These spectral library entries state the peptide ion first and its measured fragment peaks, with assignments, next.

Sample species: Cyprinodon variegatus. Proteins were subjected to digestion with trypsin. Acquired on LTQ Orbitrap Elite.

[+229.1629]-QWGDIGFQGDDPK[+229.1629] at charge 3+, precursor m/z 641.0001
101.071=132 immonium Q
102.055=36
104.053=37
110.072=60
120.081=663 immonium F
123.590=35
159.113=38
165.103=48
175.119=137
177.102=146
200.103=46
201.124=40
205.098=47
229.130=51
230.170=400 whole tag
237.169=60 y2++
251.248=252
253.242=344
255.249=386
255.261=252
257.253=30
261.269=101
269.735=29
277.163=40
286.141=85 int(GDI)
287.193=47
300.654=55
318.213=32
320.388=38
321.651=31
330.235=42 a1+
356.669=26
358.229=212 b1+
376.276=242 y1+
387.754=30
396.660=26
426.371=29
429.089=136
444.536=33
470.139=30
471.314=57
472.325=27
473.272=54
473.328=875 y2+
485.712=26
503.257=26
516.315=39 a2+
518.805=30
527.287=28 b2-NH3+
529.620=28
531.289=96
538.823=28
540.551=29
544.310=54 b2+
547.734=29
580.044=29
588.298=232
589.354=39
597.766=28
601.330=89 b3+
611.494=35
613.386=32
644.371=65
653.147=31
672.793=33
678.238=29
700.461=35
716.356=999 b4+
717.347=78
717.391=63
760.402=102 y5+
769.900=35
774.363=546
788.917=34
822.744=33
829.436=124 b5+
845.435=140
848.428=126
873.431=129
886.463=386 b6+
895.533=31
914.723=39
944.463=82
973.068=49
1005.534=90
1034.535=35
1046.819=54
1048.526=66
1062.424=39
1072.522=61
1118.412=38
1125.634=39
1249.467=39
1324.984=43
1358.184=40
1396.812=34
1494.404=44
1507.339=50
1529.337=42
1560.326=45
Certainty: near certain

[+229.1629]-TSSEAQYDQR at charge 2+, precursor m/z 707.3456
100.001=47
101.071=81 immonium Q
110.071=104
112.177=42
121.467=38
133.061=50
136.076=192 immonium Y
140.402=45
146.400=46
157.030=42
162.793=42
163.733=43
173.150=72
175.119=349 y1+
184.762=45
186.153=84
188.160=49
191.938=44
193.030=60
193.193=47
200.104=59
226.082=50
230.171=442 whole tag
244.039=53
251.248=488
252.098=82
253.242=746
255.248=853
255.261=284
257.256=343
257.268=192
259.274=206
261.269=279
268.141=49
269.125=105
282.179=62
286.102=64
286.152=143 y2-NH3+
286.413=48
299.900=72
303.178=999 y2+
303.223=47 a1+
331.219=100 b1+
346.226=52
350.667=53
353.125=54
354.325=55
384.150=86
390.256=59 a2+
398.637=58
420.562=57
421.229=57
429.089=546
444.594=151
445.761=699
477.719=54
484.486=59
490.726=71
504.385=58
505.282=64 b3+
521.693=60
524.392=65
571.611=58
586.576=67
597.896=58
606.331=93 a4+
616.140=62
634.324=432 b4+
677.365=107 a5+
705.361=213 b5+
740.024=66
741.429=62
744.721=76
750.036=70
762.061=76
770.275=77
780.364=114 y6+
805.423=84 a6+
833.419=159 b6+
835.956=69
898.473=70
912.900=68
925.851=72
927.033=79
1083.469=85 y9+
1241.265=80
1255.835=85
1256.545=162
1258.556=263
1271.034=82
1311.919=91
1420.673=95
1423.359=94
Certainty: near certain

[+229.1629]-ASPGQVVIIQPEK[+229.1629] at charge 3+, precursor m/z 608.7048
101.071=59 immonium Q
171.149=11
181.097=12
185.165=20 int(VI-CO)
199.181=27
213.160=22 int(VI)
230.170=160 whole tag
242.150=24 int(IQ)
251.248=148
253.242=141
255.249=142
255.261=119
257.255=96
257.268=136
261.269=93
283.140=28 int(PGQ)
301.208=46 b1+
302.191=11
313.244=10
321.693=20
330.270=14
360.244=13 a2+
370.229=18 b2-H2O+
376.276=204 y1+
382.209=14 int(PGQV)
388.240=184 b2+
417.175=15
457.296=65 a3+
481.278=14 int(PGQVV)
485.292=27 b3+
487.307=39 y2-H2O+
505.319=136 y2+
542.314=238 b4+
559.341=165
584.361=14 y3-H2O+
601.370=11
602.372=739 y3+
642.377=140 a5+
669.368=15
670.373=999 b5+
712.417=108 y4-H2O+
713.402=158 y4-NH3+
724.417=24
730.431=82 y4+
741.446=123 a6+
752.421=29 b6-NH3+
768.447=12
769.440=566 b6+
807.485=10
840.513=35 a7+
843.510=65 y5+
868.509=303 b7+
953.596=10 a8+
956.600=25 y6+
957.590=15
981.594=79 b8+
1231.774=13
1660.067=12
1741.087=11
Certainty: near certain

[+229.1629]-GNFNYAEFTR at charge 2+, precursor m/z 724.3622
102.055=47 immonium E
110.071=105
112.087=27 immonium R-NH3
115.087=29
116.071=45
120.081=317 immonium F
136.076=291 immonium Y
144.077=39
158.092=105 y1-NH3+
158.136=25
175.119=364 y1+
186.153=55
188.160=42
192.077=25
201.087=45
221.129=69
230.170=451 whole tag
231.113=36
234.123=49
235.108=43
241.130=45
246.119=23
249.123=94
251.248=999
253.700=24
255.248=896
255.261=685
257.255=268
257.268=263
259.140=152 y2-NH3+
259.197=56 a1+
261.269=287
262.119=94
276.167=46 y2+
278.114=57
287.192=96 b1+
301.207=24
349.151=56 int(NYA)
356.212=28
364.151=48 int(YAE)
366.190=28
373.240=65 a2+
376.161=25 int(NFN)
376.275=53
394.185=30
401.234=215 b2+
406.210=60 y3-NH3+
413.206=29
423.236=117 y3+
425.182=42 int(FNY)
429.089=85
477.906=28
487.365=23
490.202=27
493.224=50
506.263=37
520.309=148 a3+
548.303=176 b3+
552.277=36 y4+
560.796=31
623.313=93 y5+
634.351=73 a4+
644.437=31
662.346=611 b4+
685.412=25
715.502=35
768.223=28
797.412=162 a5+
805.464=25
813.098=25
825.410=164 b5+
833.637=25
854.806=26
868.446=26 a6+
871.370=24
880.643=24
883.391=40 y7-NH3+
890.451=26
896.446=97 b6+
900.414=36 y7+
906.468=28
930.207=31
1004.662=31
1025.494=144 b7+
1047.488=67 y8+
1070.194=30
1140.529=43
1144.494=46
1158.967=33
1161.521=41
1207.719=33
1218.547=43
1242.503=30
1273.572=47
1276.569=64
1289.586=33
1290.579=84
1291.593=96
1292.597=432
1447.716=154 p+
Certainty: near certain

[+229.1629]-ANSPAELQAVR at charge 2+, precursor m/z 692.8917
101.070=60 immonium Q
102.055=67 immonium E
112.087=29 immonium R-NH3
115.087=19
116.071=34
141.102=20
143.118=32
169.097=55
173.150=35
175.119=428 y1+
175.156=17
186.153=76
188.160=43
200.103=34
201.088=19
215.139=31
225.124=33
230.170=612 whole tag
242.150=72
251.248=603
253.242=661
255.248=872
255.261=587
256.129=19 int(SPA)
257.161=76 y2-NH3+
257.255=303
257.268=296
261.269=247
270.145=23
273.212=164 a1+
274.188=45 y2+
283.188=28
291.166=19
298.140=201 int(PAE)
301.207=182 b1+
313.187=40 int(LQA)
315.177=87
328.198=47 y3-NH3+
335.691=29
341.218=28
345.224=62 y3+
353.145=17
353.182=18 int(ELQ-H2O)
371.193=28 int(ELQ)
383.229=25
385.172=67 int(SPAE)
387.256=63 a2+
400.210=59
403.158=30
411.223=79 int(PAEL)
415.250=207 b2+
428.249=32
429.088=70
442.229=23 int(AELQ)
445.803=19
456.255=44 y4-NH3+
473.284=25 y4+
474.287=186 a3+
484.272=33 b3-H2O+
498.256=22
499.212=25
502.282=324 b3+
539.283=50 int(PAELQ)
571.340=46 a4+
586.368=228 y5+
599.333=87 b4+
610.320=64 int(PAELQA)
642.377=56 a5+
670.372=282 b5+
709.387=23
715.405=34 y6+
739.338=22
771.418=171 a6+
782.386=20 b6-NH3+
786.445=39 y7+
798.409=31
799.416=663 b6+
866.472=20 y8-NH3+
883.500=268 y8+
912.499=202 b7+
944.558=156
970.533=110 y9+
1012.555=21 a8+
1040.559=51 b8+
1041.548=23
1067.540=42 y10-NH3+
1084.570=181 y10+
1111.590=48 b9+
1155.610=157
1199.633=42
1209.624=20
1210.615=44
1212.635=134
1226.650=97
1227.644=424
1229.655=999
1283.212=20
1308.430=17
1366.745=47
1384.773=599 p+
Certainty: near certain

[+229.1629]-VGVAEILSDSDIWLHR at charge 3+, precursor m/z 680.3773
100.081=45
102.055=81 immonium E
107.255=41
110.071=95 immonium H
116.499=40
122.909=44
125.824=43
131.336=55
131.517=42
133.086=146
136.022=41
136.265=41
144.981=46
152.782=47
159.092=98 immonium W
160.353=47
168.671=50
175.119=184 y1+
184.725=46
187.786=58
190.418=43
200.193=45
203.067=89
207.372=50
211.667=52
219.290=52
231.240=54
241.595=47
242.091=49
244.592=45
247.179=50
251.247=81
253.242=79
263.262=46
265.840=46
291.087=55
295.151=113 y2-NH3+
312.177=121 y2+
329.239=84 b1+
358.510=54
363.042=61
372.597=86
372.622=63
376.637=53
386.259=66 b2+
405.126=81 int(SDSD)
416.114=50
425.262=62 y3+
429.089=362
456.111=59
457.334=125 a3+
485.328=271 b3+
510.681=58
523.291=70
556.365=490 b4+
567.325=158
593.160=63
611.339=174 y4+
623.064=84
657.413=317 a5+
685.408=999 b5+
724.424=168 y5+
762.054=66
784.982=67
798.491=197 b6+
813.366=68
846.269=76
849.333=70
868.109=80
892.857=84
907.930=66
909.479=71
927.483=81
928.006=78
979.276=75
1006.467=100
1041.504=81 y8+
1047.092=73
1055.390=78
1128.535=111 y9+
1139.646=77
1242.621=126
1286.066=86
1373.324=98
1389.632=107
1394.907=88
1503.192=85
1613.476=102
1662.998=112
1856.418=105
1861.608=106
1988.621=96
Certainty: near certain